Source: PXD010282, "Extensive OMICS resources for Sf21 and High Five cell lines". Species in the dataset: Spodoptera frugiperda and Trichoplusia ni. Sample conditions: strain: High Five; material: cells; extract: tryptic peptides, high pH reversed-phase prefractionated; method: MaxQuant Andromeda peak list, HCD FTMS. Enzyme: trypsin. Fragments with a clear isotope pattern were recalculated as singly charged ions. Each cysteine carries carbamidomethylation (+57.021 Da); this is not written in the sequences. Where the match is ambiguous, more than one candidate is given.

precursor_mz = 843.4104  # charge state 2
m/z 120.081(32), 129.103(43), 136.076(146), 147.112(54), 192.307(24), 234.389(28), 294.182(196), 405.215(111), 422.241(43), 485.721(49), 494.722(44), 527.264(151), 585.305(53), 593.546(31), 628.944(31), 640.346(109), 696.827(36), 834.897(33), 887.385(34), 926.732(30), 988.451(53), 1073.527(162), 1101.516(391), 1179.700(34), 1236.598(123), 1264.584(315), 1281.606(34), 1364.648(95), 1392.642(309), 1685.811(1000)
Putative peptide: TQQERDETLYQFK
Confidence: very strong, 99%
Also possible: none found
Calculated mass: 1684.8057 Da
Error: +0.3 ppm
Explained intensity: 83%
Bond coverage: 6 of 12
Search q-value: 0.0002
Precursor neutral mass: 1684.806 Da
Residues whose order the peaks leave open: T1-E7
Interpreted peaks: 1685.811: parent, 1101.516: b9, 1264.584: b10, 1392.642: b11, 294.182: y2, 1073.527: a9, 136.076: imm Y, 405.215: y3-NH3, 1364.648: a11, 147.112: y1, 585.305: y4, 485.721: b8-H2O++, 494.722: b8++, 129.103: y1-H2O, 422.241: y3, 696.827: b11++, 887.385: b7, 834.897: parent-NH3++, 120.081: imm F